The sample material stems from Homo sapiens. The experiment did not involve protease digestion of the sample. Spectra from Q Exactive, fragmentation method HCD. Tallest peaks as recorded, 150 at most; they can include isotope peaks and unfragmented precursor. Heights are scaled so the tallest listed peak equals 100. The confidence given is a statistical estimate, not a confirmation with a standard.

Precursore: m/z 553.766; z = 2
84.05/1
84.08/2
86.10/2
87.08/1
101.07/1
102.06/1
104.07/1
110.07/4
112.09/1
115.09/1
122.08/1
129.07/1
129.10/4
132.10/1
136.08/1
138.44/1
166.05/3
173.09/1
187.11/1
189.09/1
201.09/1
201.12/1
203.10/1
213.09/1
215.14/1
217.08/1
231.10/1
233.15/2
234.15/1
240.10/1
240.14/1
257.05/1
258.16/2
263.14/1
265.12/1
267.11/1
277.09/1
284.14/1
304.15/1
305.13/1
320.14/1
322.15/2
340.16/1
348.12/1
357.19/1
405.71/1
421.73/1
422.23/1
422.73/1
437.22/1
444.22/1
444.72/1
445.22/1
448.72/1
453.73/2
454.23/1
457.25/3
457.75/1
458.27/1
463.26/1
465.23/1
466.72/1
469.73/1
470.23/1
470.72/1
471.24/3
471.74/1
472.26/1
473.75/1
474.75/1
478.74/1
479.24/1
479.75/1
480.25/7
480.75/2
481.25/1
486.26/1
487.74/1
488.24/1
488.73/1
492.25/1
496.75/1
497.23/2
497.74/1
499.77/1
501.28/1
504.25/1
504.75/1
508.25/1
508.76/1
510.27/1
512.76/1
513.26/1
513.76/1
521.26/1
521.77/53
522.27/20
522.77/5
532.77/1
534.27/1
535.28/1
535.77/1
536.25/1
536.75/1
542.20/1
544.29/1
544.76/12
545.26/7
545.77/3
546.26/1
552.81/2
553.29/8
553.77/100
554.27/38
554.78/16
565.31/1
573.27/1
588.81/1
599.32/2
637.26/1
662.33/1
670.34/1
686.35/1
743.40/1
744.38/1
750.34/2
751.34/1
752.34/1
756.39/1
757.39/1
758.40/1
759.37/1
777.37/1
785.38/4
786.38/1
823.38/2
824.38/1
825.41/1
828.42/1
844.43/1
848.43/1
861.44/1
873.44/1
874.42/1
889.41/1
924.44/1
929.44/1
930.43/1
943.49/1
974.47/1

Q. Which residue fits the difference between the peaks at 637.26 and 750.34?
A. The gap comes to 113.08. The residue that fits is leucine or isoleucine (L/I), residue mass 113.08.

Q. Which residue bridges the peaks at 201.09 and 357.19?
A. Measured gap 156.10 versus residue mass 156.10: a match to arginine (R).

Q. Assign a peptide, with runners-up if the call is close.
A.
  AERLEADRM[Oxidation], probability 0.99

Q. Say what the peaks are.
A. 166.05 [y1], 173.09 [a2], 201.09 [b2], 258.16 [y2-CH4SO], 304.15 [y2-H2O], 305.13 [y2-NH3], 322.15 [y2], 340.16 [b3-NH3], 357.19 [b3], 421.73 [y7-CH4SO^2+], 422.23 [y7-CH4SO^2+ 13C], 422.73 [y7-CH4SO^2+ 13C2], 444.22 [y4-CH4SO], 453.73 [y7^2+], 454.23 [y7^2+ 13C], 471.24 [b8^2+], 471.74 [b8^2+ 13C], 521.77 [prec-CH4SO^2+], 522.27 [prec-CH4SO^2+ 13C], 522.77 [prec-CH4SO^2+ 13C2], 544.76 [prec-H2O^2+], 545.26 [prec-H2O^2+ 13C], 545.77 [prec-H2O^2+ 13C2], 553.77 [prec^2+], 554.27 [prec^2+ 13C], 599.32 [b5], 637.26 [y5], 686.35 [y6-CH4SO], 750.34 [y6], 751.34 [y6 13C], 752.34 [y6 13C2], 785.38 [b7], 786.38 [b7 13C], 889.41 [y7-NH3]